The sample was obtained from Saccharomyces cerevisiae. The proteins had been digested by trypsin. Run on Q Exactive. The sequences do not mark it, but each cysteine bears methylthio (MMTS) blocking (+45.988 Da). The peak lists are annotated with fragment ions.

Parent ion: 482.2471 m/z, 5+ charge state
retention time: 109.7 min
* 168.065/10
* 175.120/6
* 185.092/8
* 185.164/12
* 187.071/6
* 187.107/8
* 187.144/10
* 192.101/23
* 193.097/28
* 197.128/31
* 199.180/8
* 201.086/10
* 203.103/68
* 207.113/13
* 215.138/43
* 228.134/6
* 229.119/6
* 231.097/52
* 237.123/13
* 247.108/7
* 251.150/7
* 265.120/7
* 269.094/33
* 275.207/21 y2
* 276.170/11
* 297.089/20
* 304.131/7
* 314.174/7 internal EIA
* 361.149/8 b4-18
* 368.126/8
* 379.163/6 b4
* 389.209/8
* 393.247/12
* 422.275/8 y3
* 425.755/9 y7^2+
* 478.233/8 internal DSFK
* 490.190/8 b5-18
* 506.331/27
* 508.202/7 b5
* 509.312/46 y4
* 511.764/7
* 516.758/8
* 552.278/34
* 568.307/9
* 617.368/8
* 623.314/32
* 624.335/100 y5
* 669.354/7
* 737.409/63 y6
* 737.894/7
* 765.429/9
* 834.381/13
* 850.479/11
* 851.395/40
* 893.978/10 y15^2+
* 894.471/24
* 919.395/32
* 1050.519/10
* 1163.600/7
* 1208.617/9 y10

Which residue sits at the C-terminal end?
That is lysine (K).

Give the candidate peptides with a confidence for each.
GGYTEIAELHKNDELLDSFKK
Est. probability: 0.99
Alternative assignments: nothing close

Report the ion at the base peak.
Ion y5 is the peak at m/z 624.335: the last 5 residues (DSFKK), charge 1+.